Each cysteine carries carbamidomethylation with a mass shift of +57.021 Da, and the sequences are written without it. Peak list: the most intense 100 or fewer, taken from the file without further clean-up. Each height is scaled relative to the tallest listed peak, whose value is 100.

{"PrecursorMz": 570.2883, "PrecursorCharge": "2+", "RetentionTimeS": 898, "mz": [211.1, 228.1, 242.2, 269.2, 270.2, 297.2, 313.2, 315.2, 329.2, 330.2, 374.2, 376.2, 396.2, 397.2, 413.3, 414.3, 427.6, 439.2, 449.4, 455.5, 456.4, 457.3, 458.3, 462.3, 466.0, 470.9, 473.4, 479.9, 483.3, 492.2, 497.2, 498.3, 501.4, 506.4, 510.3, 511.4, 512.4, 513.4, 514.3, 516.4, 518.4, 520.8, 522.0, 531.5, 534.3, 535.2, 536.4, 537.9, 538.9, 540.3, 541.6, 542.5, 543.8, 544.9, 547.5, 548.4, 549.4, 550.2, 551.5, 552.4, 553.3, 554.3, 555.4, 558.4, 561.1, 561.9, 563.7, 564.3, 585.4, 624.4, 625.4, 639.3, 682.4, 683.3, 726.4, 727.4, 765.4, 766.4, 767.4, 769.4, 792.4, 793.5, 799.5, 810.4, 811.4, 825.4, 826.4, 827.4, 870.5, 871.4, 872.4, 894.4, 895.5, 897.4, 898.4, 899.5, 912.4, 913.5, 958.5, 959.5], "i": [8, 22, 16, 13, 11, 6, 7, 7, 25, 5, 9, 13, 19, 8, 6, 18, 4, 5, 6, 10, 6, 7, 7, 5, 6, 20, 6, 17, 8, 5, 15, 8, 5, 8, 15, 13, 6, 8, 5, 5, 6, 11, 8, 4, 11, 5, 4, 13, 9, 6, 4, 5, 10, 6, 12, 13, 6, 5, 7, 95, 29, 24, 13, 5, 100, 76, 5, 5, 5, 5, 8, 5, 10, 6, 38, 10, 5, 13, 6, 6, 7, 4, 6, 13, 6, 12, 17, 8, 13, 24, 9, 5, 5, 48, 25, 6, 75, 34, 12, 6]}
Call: VQSVSQNKSY [0.99]
Modified residues: none
Calculated mass: 1138.5619 Da
Explained intensity: 34%
Precursor neutral mass: 1138.562 Da
Cleavage: one end was not made by the enzyme
Stretches of unproven order: Q6-K8
Ions assigned: [(561.1, "precursor-H2O²⁺"), (912.4, "y8"), (726.4, "y6"), (913.5, "y8+i"), (871.4, "b8"), (228.1, "b2"), (396.2, "b4-H2O"), (414.3, "b4"), (269.2, "y2"), (825.4, "y7"), (958.5, "b9"), (520.8, "y9²⁺"), (727.4, "y6+i"), (872.4, "b8+i"), (483.3, "b5-H2O"), (397.2, "y3 or b4-NH3"), (211.1, "b2-NH3"), (315.2, "b3"), (297.2, "b3-H2O"), (959.5, "b9+i"), (501.4, "b5"), (895.5, "y8-NH3"), (639.3, "y5"), (894.4, "y8-H2O")]

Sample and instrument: Synthetic tryptic peptides representing human proteins were made in pools of about 1,000 peptides and measured by LC-MS/MS. Runs differ by peptide pool and by fragmentation method (HCD, CID, ETD, EThCD), to build a spectral library for deep-learning spectrum prediction. Experimental condition: run type: standard; material: synthetic tryptic peptide pool. Acquisition: CID on Orbitrap Fusion ETD. MS2 resolution: low (0.5 m/z tolerance). The peptides are synthetic standards.